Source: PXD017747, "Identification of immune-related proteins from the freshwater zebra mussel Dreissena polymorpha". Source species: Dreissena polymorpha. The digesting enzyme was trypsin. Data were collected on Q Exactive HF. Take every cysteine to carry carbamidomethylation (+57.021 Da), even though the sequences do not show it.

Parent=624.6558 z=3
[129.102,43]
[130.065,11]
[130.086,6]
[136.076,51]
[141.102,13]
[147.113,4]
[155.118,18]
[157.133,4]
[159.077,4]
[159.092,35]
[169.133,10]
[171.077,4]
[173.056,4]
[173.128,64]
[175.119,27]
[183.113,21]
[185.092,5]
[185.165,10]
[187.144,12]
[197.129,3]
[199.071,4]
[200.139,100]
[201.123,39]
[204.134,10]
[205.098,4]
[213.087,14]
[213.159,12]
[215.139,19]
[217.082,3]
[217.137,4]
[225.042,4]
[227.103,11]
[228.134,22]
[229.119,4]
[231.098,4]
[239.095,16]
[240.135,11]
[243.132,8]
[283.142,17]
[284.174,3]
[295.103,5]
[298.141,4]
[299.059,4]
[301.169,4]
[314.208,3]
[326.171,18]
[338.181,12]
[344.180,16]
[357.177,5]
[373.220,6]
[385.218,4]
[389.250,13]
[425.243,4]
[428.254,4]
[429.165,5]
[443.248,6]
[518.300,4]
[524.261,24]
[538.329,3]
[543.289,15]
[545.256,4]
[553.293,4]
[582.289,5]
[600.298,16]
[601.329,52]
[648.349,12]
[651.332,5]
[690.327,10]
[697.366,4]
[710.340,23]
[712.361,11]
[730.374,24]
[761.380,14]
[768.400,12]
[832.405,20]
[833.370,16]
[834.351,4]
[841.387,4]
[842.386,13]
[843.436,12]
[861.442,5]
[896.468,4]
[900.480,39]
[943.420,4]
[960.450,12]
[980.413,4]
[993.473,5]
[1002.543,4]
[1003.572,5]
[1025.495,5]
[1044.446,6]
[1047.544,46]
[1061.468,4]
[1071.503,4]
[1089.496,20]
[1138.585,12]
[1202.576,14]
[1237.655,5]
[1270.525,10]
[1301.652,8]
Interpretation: NIETIVLEQAAM[+15.9949]SATHK
Certainty: 0.99
Formula: C79H134N22O28S | Precursor error: -0.2 ppm | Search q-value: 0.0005 | Taxon: Dreissena polymorpha | Measured neutral mass: 1870.946 Da
Matched peaks: y1-H2O = 129.102 | y1-NH3 = 130.086 | y1 = 147.113 | a2 = 200.139 | b2 = 228.134 | y2 = 284.174 | TIV internal = 314.208 | IET-H2O internal = 326.171 | IET internal = 344.180 | b3 = 357.177 | y3 = 385.218 | ETIV internal = 443.248 | y5 = 543.289 | y10(2+) = 545.256 | b5-H2O = 553.293 | y12(2+) = 651.332 | y6 = 690.327 | y7-CH4SO = 697.366 | y8-CH4SO = 768.400 | y8 = 832.405 | y9-NH3 = 943.420 | y9 = 960.450 | y10-H2O = 1071.503 | y10 = 1089.496 | y11-CH4SO = 1138.585 | y11 = 1202.576 | y12-CH4SO = 1237.655 | y12 = 1301.652
Looks chimeric with: TVFGIEPDLTR (2+, m/z 624.34): y1 = 175.119 | b2 = 201.123 | y3 = 389.250 | b5 = 518.300 | y5 = 601.329 | y6 = 730.374 | y8 = 900.480 | y9 = 1047.544